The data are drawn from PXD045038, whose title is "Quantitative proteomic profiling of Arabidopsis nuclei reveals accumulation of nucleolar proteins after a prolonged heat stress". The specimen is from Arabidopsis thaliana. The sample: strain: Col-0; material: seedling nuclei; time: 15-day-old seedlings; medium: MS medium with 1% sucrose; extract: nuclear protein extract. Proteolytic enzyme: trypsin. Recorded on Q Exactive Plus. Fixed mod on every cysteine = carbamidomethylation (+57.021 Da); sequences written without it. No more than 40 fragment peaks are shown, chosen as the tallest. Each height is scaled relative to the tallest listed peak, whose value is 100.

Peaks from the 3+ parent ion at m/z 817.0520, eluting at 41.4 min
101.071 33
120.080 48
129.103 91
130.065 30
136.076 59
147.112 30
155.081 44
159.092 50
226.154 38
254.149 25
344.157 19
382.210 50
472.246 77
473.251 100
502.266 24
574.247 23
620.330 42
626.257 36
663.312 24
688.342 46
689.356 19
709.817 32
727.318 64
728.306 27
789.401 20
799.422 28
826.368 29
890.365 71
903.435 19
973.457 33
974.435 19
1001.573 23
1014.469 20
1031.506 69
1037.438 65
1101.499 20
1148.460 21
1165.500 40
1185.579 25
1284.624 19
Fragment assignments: 147.112 is y1 | 626.257 is y5 | 727.318 is y6 | 890.365 is y7 | 1037.438 is y8 | 1165.500 is y9 | 709.817 is y12²⁺ | 974.435 is y16²⁺ | 502.266 is b4 | 688.342 is b5 | 789.401 is b6 | 903.435 is b7 | 1031.506 is b8 | 1185.579 is b10 | 1284.624 is b11 | 129.103 is y1-H2O | 663.312 is y6-CH4SO | 826.368 is y7-CH4SO | 1101.499 is y9-CH4SO | 1148.460 is y9-NH3 | 574.247 is y9-H2O²⁺ | 1014.469 is b8-NH3 | 155.081 is int. PG | 254.149 is int. PGV | 344.157 is int. TNQ | 101.071 is imm Q | 120.080 is imm F | 136.076 is imm Y | 159.092 is imm W
Candidates, best first:
#1 KMELWTNQPGVQFYTSNM[Oxidation]MK - 55%
#2 KMELWTNQPGVQFYTSNMM[Oxidation]K - 45%
Positional isomers that this scan does not fully resolve.